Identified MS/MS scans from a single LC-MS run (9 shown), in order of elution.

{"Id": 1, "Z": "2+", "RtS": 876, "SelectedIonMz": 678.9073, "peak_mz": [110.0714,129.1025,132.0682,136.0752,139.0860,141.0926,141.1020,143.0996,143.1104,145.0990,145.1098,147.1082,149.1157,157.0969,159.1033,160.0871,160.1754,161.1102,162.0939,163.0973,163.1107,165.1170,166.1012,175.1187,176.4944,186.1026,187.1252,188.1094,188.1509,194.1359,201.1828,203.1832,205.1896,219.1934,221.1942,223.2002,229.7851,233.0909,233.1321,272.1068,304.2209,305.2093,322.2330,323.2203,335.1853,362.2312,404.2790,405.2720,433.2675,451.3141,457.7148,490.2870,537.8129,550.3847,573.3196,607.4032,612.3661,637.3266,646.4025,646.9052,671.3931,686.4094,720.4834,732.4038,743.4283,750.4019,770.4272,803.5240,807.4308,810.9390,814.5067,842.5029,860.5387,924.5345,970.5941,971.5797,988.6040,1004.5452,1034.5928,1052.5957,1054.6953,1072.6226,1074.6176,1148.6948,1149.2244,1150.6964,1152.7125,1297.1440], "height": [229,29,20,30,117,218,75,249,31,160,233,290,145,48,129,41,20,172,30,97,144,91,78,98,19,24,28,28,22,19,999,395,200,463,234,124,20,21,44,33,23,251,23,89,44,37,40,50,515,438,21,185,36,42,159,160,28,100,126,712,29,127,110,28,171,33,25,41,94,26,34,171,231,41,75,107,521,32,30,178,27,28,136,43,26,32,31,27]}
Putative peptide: (+304.21)-QGM(+15.99)LGVK(+304.21) (secure)
Chemical formula: C45[13C]14H105N15[15N]2O16S | Theoretical neutral mass: 1355.8056 Da
Assigned peaks:
  646.9052 precursor-CH4SO++
  433.2675 b1
  451.3141 y1
  305.2093 tag ion
  860.5387 y6-CH4SO
  490.2870 b2
  743.4283 b5-CH4SO
  607.4032 y3
  686.4094 b4-CH4SO
  720.4834 y4
  637.3266 b3
  807.4308 b5
  405.2720 a1
  550.3847 y2
  803.5240 y5-CH4SO
  924.5345 y6
  750.4019 b4
  732.4038 b4-H2O

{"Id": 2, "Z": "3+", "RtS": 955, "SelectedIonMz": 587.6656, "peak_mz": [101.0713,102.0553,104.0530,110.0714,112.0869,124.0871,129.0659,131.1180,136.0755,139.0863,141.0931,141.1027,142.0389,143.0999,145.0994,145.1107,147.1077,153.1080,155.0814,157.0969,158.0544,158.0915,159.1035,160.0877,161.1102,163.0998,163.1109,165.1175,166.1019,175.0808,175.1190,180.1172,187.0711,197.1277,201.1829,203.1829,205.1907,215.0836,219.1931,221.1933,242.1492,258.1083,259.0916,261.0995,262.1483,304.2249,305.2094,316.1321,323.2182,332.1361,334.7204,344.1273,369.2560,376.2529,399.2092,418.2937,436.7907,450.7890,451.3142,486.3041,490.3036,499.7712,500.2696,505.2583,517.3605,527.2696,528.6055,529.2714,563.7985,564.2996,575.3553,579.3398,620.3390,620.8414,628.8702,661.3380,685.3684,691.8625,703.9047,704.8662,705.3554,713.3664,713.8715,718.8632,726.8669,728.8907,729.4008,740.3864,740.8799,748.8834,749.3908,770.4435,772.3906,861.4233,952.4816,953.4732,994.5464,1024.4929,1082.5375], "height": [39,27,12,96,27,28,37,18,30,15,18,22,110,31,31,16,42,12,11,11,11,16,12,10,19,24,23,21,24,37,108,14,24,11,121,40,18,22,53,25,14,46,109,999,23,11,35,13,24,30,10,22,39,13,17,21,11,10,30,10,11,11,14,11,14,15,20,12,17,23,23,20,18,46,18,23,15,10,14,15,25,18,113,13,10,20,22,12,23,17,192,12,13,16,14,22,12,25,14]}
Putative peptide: (+304.21)-K(+304.21)YAEGVMAQR (probable)
Chemical formula: C63[13C]14H129N21[15N]2O21S | Theoretical neutral mass: 1759.9864 Da
Assigned peaks:
  175.1190 y1
  369.2560 b1++
  101.0713 immonium Q
  305.2094 tag ion
  136.0755 immonium Y
  102.0553 immonium E
  112.0869 immonium R-NH3
  1024.4929 y9
  661.3380 y6
  579.3398 b5++
  628.8702 b6++
  861.4233 y8
  158.0915 y1-NH3
  772.3906 y7-H2O
  104.0530 immonium M
  505.2583 y4
  450.7890 b2++
  486.3041 b3++

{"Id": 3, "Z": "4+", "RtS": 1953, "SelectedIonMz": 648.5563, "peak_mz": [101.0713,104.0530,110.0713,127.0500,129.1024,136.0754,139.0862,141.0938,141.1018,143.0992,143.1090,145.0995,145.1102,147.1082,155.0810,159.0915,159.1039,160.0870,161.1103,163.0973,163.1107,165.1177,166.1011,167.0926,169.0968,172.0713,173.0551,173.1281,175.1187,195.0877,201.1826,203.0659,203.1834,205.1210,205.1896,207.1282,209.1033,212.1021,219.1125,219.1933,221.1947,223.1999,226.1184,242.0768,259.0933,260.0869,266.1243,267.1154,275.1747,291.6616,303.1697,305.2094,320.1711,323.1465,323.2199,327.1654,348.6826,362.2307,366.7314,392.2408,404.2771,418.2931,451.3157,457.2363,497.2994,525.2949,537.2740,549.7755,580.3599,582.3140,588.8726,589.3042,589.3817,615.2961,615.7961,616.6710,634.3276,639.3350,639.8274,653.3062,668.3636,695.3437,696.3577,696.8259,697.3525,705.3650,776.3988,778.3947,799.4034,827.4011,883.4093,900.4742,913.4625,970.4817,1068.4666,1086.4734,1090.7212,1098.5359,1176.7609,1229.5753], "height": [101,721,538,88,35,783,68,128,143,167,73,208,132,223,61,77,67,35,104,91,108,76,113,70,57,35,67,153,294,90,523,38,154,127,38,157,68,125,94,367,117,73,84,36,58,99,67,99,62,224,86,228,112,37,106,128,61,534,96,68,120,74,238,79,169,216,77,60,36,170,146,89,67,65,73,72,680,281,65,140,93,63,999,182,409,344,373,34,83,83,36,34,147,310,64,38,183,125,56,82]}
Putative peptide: (+304.21)-GYGGGMGDSIYMQGHAAPGAYAR (secure)
Chemical formula: C105[13C]7H167N32[15N]O34S2 | Theoretical neutral mass: 2590.2000 Da
Assigned peaks:
  696.3577 b5
  136.0754 immonium Y
  104.0530 immonium M
  634.3276 y6
  110.0713 immonium H
  362.2307 b1
  776.3988 y8
  705.3650 y7
  970.4817 y10
  175.1187 y1
  639.3350 b4
  305.2094 tag ion
  525.2949 b2
  696.8259 y13++
  582.3140 b3
  497.2994 a2
  913.4625 y9
  141.1018 internal AP-CO
  1098.5359 y11
  101.0713 immonium Q
  260.0869 internal GDS
  668.3636 a5
  195.0877 internal GH
  226.1184 internal APG
  827.4011 b6
  799.4034 a6
  1229.5753 y12
  457.2363 y9++
  537.2740 y5
  615.7961 y12++ isotope
  167.0926 internal GH-CO
  209.1033 internal HA
  266.1243 internal GHA
  173.0551 internal GD
  615.2961 y12++
  1068.4666 b9-H2O
  155.0810 internal PG
  549.7755 y11++
  169.0968 internal AP
  1086.4734 b9
  203.0659 internal DS
  323.1465 internal QGH
  242.0768 internal GDS-H2O
  172.0713 internal GGG

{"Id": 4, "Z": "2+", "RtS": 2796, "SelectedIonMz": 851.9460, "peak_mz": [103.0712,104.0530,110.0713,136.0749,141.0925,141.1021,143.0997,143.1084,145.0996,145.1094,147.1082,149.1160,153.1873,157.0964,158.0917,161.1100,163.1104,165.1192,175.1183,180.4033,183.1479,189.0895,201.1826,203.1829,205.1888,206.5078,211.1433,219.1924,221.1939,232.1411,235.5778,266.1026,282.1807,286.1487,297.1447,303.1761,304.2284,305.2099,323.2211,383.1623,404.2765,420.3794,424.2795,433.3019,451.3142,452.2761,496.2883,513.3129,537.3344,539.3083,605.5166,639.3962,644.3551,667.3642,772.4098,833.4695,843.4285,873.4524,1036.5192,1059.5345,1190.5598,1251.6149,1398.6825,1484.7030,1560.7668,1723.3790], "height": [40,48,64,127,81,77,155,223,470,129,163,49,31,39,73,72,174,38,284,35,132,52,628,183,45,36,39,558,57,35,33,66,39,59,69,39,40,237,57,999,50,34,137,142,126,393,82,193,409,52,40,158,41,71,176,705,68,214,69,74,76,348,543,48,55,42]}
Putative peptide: (+304.21)-FSQYTGAMPLAGR (secure)
Chemical formula: C69[13C]7H119N20[15N]O21S | Theoretical neutral mass: 1701.8815 Da
Assigned peaks:
  452.2761 b1
  1251.6149 y12
  175.1183 y1
  305.2099 tag ion
  873.4524 y9
  513.3129 y5
  772.4098 y8
  424.2795 a1
  136.0749 immonium Y
  496.2883 y5-NH3
  1190.5598 b8
  1059.5345 b7
  158.0917 y1-NH3
  667.3642 b3
  1036.5192 y10
  843.4285 precursor-NH3++
  286.1487 y3-NH3
  539.3083 b2
  104.0530 immonium M
  644.3551 y6
  303.1761 y3
  282.1807 internal PLA
  232.1411 y2

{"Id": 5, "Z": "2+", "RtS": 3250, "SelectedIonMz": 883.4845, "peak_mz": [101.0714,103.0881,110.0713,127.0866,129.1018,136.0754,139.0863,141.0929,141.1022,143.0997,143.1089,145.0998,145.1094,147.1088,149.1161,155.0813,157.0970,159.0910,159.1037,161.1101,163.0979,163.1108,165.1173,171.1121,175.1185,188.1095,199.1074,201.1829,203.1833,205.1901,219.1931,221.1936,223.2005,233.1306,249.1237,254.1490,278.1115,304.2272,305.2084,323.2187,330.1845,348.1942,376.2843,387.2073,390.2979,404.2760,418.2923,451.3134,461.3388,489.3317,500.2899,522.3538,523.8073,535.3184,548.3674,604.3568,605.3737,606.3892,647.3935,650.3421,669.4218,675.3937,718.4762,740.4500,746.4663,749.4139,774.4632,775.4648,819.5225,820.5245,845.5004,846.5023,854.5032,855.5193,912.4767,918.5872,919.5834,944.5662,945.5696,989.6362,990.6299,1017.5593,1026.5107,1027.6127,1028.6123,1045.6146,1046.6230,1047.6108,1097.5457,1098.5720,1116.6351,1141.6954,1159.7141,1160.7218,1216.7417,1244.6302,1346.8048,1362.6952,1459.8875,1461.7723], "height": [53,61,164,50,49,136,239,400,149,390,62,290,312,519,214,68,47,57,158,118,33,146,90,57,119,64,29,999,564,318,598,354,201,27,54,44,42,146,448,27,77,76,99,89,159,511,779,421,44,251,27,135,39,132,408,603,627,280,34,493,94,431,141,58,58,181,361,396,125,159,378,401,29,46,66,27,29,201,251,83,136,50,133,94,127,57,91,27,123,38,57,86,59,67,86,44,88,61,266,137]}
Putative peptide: (+304.21)-VMDVYNAFAK(+304.21) (probable)
Chemical formula: C67[13C]14H128N18[15N]2O21S | Theoretical neutral mass: 1764.9694 Da
Assigned peaks:
  404.2760 b1
  650.3421 b3
  305.2084 tag ion
  451.3134 y1
  749.4139 b4
  136.0754 immonium Y
  522.3538 y2
  1026.5107 b6
  535.3184 b2
  1097.5457 b7
  376.2843 a1
  669.4218 y3
  912.4767 b5
  1362.6952 y9
  740.4500 y4
  1116.6351 y7
  1017.5593 y6
  1244.6302 b8
  854.5032 y5

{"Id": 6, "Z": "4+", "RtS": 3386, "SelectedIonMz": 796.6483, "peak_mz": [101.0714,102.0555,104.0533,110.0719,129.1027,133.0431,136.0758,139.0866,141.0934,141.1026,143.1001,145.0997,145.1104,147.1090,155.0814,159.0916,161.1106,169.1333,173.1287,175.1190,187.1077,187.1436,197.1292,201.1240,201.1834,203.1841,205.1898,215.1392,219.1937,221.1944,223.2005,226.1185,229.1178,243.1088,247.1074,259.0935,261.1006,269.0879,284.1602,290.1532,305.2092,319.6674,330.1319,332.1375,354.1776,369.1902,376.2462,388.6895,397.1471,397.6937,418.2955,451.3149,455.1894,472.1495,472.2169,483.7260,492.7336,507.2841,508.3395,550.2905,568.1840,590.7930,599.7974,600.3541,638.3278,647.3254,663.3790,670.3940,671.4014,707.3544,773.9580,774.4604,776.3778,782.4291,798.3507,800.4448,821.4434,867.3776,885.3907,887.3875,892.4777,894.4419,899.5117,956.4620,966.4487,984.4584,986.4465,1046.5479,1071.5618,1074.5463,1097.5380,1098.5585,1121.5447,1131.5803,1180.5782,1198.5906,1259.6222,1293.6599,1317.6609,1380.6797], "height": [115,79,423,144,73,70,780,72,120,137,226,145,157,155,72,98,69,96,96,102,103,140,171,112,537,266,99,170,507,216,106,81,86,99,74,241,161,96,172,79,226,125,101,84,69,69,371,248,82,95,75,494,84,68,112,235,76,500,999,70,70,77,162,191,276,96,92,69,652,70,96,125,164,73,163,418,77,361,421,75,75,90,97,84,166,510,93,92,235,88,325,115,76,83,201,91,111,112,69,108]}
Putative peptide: (+304.21)-AMMC(+57.02)SVLTLSIGNNQGMGDVEYGK(+304.21) (secure)
Chemical formula: C120[13C]14H223N35[15N]2O43S4 | Theoretical neutral mass: 3182.5694 Da
Assigned peaks:
  508.3395 y2
  136.0758 immonium Y
  671.4014 y3
  984.4584 b6
  507.2841 b2
  451.3149 y1
  104.0533 immonium M
  885.3907 b5
  800.4448 y4
  376.2462 b1
  867.3776 b5-H2O
  1097.5380 b7
  638.3278 b3
  1071.5618 y7
  305.2092 tag ion
  1180.5782 b8-H2O
  197.1292 internal LT-H2O
  215.1392 internal LT
  966.4487 b6-H2O
  798.3507 b4
  187.1436 internal LT-CO
  101.0714 immonium Q
  201.1240 internal LS
  1293.6599 b9-H2O
  1259.6222 y9
  1380.6797 b10-H2O
  187.1077 internal SV
  243.1088 internal NQ
  899.5117 y5
  173.1287 internal LS-CO
  1198.5906 b8
  229.1178 internal VE
  956.4620 a6
  102.0555 immonium E
  782.4291 y4-H2O
  133.0431 immonium C(cam)

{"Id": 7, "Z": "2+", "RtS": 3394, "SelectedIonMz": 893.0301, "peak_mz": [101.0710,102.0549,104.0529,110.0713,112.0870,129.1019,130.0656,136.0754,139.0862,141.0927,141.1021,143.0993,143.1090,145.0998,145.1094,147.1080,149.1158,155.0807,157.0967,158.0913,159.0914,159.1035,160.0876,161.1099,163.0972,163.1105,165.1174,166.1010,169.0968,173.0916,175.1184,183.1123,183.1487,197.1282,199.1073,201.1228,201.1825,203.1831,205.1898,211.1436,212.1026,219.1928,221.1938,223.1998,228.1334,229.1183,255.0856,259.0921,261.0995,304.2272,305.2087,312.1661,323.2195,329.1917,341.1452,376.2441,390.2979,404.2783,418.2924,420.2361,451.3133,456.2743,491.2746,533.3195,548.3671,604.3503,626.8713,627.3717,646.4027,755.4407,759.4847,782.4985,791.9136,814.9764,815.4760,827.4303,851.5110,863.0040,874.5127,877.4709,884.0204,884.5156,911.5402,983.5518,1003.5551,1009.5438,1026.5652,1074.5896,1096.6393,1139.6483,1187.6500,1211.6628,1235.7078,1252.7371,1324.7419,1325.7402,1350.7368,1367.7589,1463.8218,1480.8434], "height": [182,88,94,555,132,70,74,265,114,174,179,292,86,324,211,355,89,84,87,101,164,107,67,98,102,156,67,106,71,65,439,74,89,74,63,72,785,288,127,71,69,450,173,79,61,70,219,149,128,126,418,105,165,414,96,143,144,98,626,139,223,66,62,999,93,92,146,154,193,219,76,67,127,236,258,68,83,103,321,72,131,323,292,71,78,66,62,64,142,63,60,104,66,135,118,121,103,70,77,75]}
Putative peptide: (+304.21)-IDILDEALLRPGR (secure)
Chemical formula: C72[13C]7H137N22[15N]O23 | Theoretical neutral mass: 1784.0463 Da
Assigned peaks:
  533.3195 b2
  418.2924 b1
  175.1184 y1
  305.2087 tag ion
  329.1917 y3
  884.5156 precursor-NH3++
  874.5127 b5
  911.5402 y8
  646.4027 b3
  627.3717 y11++ isotope
  626.8713 y11++
  390.2979 a1
  1252.7371 y11
  112.0870 immonium R-NH3
  884.0204 precursor-H2O++
  312.1661 y3-NH3
  1350.7368 y12-NH3
  158.0913 y1-NH3
  102.0549 immonium E
  1003.5551 b6
  759.4847 b4
  1367.7589 y12
  782.4985 y7
  1009.5438 y9-NH3
  456.2743 y8++
  1235.7078 y11-NH3
  1074.5896 b7
  1139.6483 y10
  1026.5652 y9

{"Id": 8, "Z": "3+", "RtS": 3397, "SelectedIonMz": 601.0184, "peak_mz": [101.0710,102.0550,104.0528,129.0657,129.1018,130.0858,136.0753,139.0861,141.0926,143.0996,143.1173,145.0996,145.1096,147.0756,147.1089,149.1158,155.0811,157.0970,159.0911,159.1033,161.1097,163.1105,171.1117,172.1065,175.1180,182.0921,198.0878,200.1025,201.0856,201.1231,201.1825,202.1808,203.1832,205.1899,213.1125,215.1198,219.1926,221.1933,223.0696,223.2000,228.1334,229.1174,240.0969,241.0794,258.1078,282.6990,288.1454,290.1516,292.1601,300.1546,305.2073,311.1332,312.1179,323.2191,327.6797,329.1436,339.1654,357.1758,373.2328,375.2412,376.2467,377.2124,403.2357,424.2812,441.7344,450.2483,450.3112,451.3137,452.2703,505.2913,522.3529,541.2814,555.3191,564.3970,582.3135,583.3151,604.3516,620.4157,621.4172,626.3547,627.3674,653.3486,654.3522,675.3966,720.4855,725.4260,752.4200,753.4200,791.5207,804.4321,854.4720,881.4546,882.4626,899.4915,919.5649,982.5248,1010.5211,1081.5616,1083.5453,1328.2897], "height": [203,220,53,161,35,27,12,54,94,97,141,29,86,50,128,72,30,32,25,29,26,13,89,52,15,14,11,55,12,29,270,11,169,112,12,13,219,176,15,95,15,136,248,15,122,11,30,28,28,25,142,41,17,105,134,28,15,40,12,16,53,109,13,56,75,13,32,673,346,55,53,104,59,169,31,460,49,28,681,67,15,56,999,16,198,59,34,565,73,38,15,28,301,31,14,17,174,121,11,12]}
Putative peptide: (+304.21)-FMAVEQAVGLK(+304.21) (secure)
Chemical formula: C68[13C]14H137N19[15N]2O21S | Theoretical neutral mass: 1800.0429 Da
Assigned peaks:
  654.3522 b3
  621.4172 y3
  451.3137 y1
  753.4200 b4
  583.3151 b2
  882.4626 b5
  240.0969 internal EQ-H2O
  102.0550 immonium E
  101.0710 immonium Q
  720.4855 y4
  1010.5211 b6
  564.3970 y2
  305.2073 tag ion
  143.1173 internal AV-CO
  229.1174 internal VE
  258.1078 internal EQ
  1081.5616 b7
  171.1117 internal AV
  791.5207 y5
  626.3547 a3
  725.4260 a4
  555.3191 a2
  424.2812 a1
  200.1025 internal QA
  104.0528 immonium M
  172.1065 internal QA-CO
  311.1332 internal EQA-H2O
  357.1758 internal VEQ
  129.1018 internal VG-CO
  157.0970 internal VG
  201.1231 internal VE-CO
  329.1436 internal EQA
  300.1546 internal AVE
  982.5248 a6
  339.1654 internal VEQ-H2O
  854.4720 a5
  228.1334 internal AVG
  282.6990 y2++

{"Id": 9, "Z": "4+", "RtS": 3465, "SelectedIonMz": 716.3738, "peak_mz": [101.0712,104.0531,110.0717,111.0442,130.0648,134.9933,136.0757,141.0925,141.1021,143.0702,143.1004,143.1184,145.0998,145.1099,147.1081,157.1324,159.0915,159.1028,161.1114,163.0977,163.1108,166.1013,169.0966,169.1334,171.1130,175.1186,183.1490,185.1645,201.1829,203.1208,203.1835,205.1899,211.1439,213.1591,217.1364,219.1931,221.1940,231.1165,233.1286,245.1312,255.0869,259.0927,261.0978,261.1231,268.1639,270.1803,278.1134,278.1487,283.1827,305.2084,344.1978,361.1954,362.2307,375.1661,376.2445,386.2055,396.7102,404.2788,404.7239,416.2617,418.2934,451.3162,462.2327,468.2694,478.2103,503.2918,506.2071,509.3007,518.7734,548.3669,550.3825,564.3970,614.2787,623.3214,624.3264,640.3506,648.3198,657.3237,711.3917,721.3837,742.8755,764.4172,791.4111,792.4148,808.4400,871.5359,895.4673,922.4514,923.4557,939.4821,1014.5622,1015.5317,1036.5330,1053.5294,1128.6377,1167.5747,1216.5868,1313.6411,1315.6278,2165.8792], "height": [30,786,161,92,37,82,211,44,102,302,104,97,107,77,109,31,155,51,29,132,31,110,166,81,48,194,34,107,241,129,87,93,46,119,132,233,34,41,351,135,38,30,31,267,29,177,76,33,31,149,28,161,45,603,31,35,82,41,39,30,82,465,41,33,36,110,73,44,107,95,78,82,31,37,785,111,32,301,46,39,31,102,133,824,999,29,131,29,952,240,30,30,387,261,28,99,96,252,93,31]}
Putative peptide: (+304.21)-GFDPAMIMVLGLPYNMPAHSLQR (secure)
Chemical formula: C122[13C]7H204N33[15N]O33S3 | Theoretical neutral mass: 2861.4697 Da
Assigned peaks:
  808.4400 y7
  923.4557 b6
  792.4148 b5
  104.0531 immonium M
  624.3264 b3
  375.1661 internal PYN
  1036.5330 b7
  233.1286 internal PY-CO
  657.3237 y11++
  261.1231 internal PY
  1053.5294 y9
  1313.6411 y11
  939.4821 y8
  136.0757 immonium Y
  175.1186 y1
  270.1803 internal VLG
  169.0966 internal PA
  110.0717 immonium H
  245.1312 internal MI
  791.4111 y7-NH3
  217.1364 internal MI-CO
  895.4673 a6
  203.1208 internal MV-CO
  213.1591 internal VL
  640.3506 y5
  503.2918 y4
  185.1645 internal VL-CO
  141.1021 internal PA-CO
  764.4172 a5
  1167.5747 b8
  143.1184 internal LG-CO
  1216.5868 y10
  278.1134 internal YN
  506.2071 internal PYNM
  171.1130 internal LG
  211.1439 internal LP
  711.3917 y6
  362.2307 b1
  509.3007 b2
  231.1165 internal MV
  721.3837 b4
  404.7239 y7++
  623.3214 y5-NH3
  183.1490 internal LP-CO
  648.3198 y11-H2O++
  101.0712 immonium Q
  416.2617 y3
  922.4514 y8-NH3
  268.1639 internal GLP
  344.1978 internal IMV

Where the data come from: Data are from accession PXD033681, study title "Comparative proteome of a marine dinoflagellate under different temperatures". Source species: Prorocentrum donghaiense. Sample details: material: cells; medium: K medium in filtered seawater (30 psu); itraq mix: 19, 22, 25 and 28 °C, two biological replicates each. Proteolysis was carried out with trypsin. The measurements used Q Exactive as the mass spectrometer and HCD for fragmentation.